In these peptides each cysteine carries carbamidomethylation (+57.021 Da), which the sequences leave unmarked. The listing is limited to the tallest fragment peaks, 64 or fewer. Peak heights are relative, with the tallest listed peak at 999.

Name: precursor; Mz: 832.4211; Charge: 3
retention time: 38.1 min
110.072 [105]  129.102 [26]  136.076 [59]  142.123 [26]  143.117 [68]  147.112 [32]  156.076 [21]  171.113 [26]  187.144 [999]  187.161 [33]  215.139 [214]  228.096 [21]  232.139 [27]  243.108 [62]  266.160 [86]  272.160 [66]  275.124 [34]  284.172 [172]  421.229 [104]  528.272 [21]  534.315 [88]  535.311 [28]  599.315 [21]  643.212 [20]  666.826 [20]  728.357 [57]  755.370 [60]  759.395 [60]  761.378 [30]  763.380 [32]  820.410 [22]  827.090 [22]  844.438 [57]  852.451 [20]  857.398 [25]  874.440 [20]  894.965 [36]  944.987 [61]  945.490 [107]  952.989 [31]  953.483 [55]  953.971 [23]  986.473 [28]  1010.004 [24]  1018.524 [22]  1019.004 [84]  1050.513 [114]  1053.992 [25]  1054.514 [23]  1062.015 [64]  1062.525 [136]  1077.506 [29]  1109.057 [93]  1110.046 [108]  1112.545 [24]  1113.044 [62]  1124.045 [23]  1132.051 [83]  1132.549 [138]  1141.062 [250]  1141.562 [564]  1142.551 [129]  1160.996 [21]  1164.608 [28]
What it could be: {"TIGTSM[Oxidation]TTGRPNVITWNDIHHK": "firm"}
Modifications: oxidation on M6
Chemical formula: C107H171N33O34S
Calculated monoisotopic mass: 2494.2387 Da
Precursor error: +1.1 ppm
Cleavages seen: 12 of 21
Source protein: Probable E3 ubiquitin-protein ligase DTX3 (DTX3, Q8N9I9)
Protein positions: 293-314
Precursor neutral mass: 2494.241 Da
Assigned peaks:
110.072 [105] [imm(H)]  129.102 [26] [y1-H2O]  136.076 [59] [?]  142.123 [26] [?]  143.117 [68] [internal IG-CO]  147.112 [32] [y1]  156.076 [21] [?]  171.113 [26] [internal IG]  187.144 [999] [a2]  187.161 [33] [?]  215.139 [214] [b2]  228.096 [21] [?]  232.139 [27] [?]  243.108 [62] [?]  266.160 [86] [y2-H2O]  272.160 [66] [b3]  275.124 [34] [internal HH]  284.172 [172] [y2]  421.229 [104] [y3]  528.272 [21] [?]  534.315 [88] [y4]  535.311 [28] [?]  599.315 [21] [?]  643.212 [20] [?]  666.826 [20] [b13 2+]  728.357 [57] [?]  755.370 [60] [?]  759.395 [60] [?]  761.378 [30] [?]  763.380 [32] [y6]  820.410 [22] [?]  827.090 [22] [?]  844.438 [57] [?]  852.451 [20] [?]  857.398 [25] [?]  874.440 [20] [?]  894.965 [36] [?]  944.987 [61] [y16 2+]  945.490 [107] [y16 2+ 13C]  952.989 [31] [?]  953.483 [55] [?]  953.971 [23] [?]  986.473 [28] [?]  1010.004 [24] [y17-NH3 2+]  1018.524 [22] [y17 2+]  1019.004 [84] [?]  1050.513 [114] [y8]  1053.992 [25] [?]  1054.514 [23] [?]  1062.015 [64] [y18 2+]  1062.525 [136] [y18 2+ 13C]  1077.506 [29] [?]  1109.057 [93] [y20-CH4SO 2+]  1110.046 [108] [?]  1112.545 [24] [y19 2+]  1113.044 [62] [y19 2+ 13C]  1124.045 [23] [?]  1132.051 [83] [y20-H2O 2+]  1132.549 [138] [y20-NH3 2+]  1141.062 [250] [y20 2+]  1141.562 [564] [y20 2+ 13C]  1142.551 [129] [?]  1160.996 [21] [?]  1164.608 [28] [?]

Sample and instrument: Sampled organism(s): Homo sapiens. Note that fragmentation was by HCD.